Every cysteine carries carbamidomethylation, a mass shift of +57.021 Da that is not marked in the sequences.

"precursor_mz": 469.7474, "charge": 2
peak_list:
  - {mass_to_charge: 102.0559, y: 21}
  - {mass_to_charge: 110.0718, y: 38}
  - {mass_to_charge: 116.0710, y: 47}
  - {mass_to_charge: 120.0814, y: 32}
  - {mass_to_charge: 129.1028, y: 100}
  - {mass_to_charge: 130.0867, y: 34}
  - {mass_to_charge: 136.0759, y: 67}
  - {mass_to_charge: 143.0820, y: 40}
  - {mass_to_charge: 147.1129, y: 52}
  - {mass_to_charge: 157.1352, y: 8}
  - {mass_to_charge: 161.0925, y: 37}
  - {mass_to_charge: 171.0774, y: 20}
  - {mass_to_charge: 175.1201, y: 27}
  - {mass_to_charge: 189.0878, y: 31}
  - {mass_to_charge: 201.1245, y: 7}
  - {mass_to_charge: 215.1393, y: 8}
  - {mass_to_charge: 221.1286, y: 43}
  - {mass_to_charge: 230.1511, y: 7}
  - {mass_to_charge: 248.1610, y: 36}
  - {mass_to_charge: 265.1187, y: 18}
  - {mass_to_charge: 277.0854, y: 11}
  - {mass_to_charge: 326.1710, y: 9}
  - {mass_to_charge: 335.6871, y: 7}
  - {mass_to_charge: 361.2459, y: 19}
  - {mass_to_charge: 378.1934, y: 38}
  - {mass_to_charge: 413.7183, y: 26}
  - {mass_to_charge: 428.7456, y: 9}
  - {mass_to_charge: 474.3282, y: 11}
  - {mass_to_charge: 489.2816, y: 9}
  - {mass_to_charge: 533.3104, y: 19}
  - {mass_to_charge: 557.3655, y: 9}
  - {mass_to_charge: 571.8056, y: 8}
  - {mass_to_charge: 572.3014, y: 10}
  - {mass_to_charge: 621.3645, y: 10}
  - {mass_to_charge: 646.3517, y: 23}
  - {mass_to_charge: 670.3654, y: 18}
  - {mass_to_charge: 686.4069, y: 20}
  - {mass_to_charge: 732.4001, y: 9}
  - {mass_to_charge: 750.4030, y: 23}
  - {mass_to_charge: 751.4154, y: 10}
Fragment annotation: 102.06 (E immonium), 129.10 (y1-H2O), 130.09 (y1-NH3), 147.11 (y1), 161.09 (a2), 171.08 (b2-H2O), 189.09 (b2), 230.15 (y2-H2O), 248.16 (y2), 361.25 (y3), 474.33 (y4), 557.37 (y5-CH4SO), 621.36 (y5), 686.41 (y6-CH4SO), 732.40 (y6-H2O), 750.40 (y6)
Best candidate: STEM(ox)ILTK
Assignment confidence: 99%
Modifications: oxidation on M4
Formula: C39H71N9O15S
Theoretical neutral mass: 937.4790 Da
Share of listed intensity explained: 45%
Cleavages seen: 6 of 7
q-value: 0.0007
From protein: MAX gene-associated protein (MGA, Q8IWI9)
Organism: Homo sapiens
Precursor neutral mass: 937.480 Da
Order not shown by the fragments: S1-T2

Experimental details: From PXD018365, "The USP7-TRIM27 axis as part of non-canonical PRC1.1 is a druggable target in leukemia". Sample: Homo sapiens. The study examines how the deubiquitinase USP7 and TRIM27 contribute to the non-canonical PRC1.1 Polycomb complex in leukemia cells. GFP-tagged Polycomb subunits or USP7 were pulled down from K562 nuclear extracts, and interactors were quantified label-free. Pull-downs compared USP7 inhibitor (P22077) treatment with DMSO vehicle. Conditions of this sample: strain: K562; genotype: expressing GFP-RING1B; treatment: vehicle (DMSO); extract: GFP-Trap pull-down. Enzyme: trypsin. The instrument was Q Exactive, and the fragmentation method was HCD.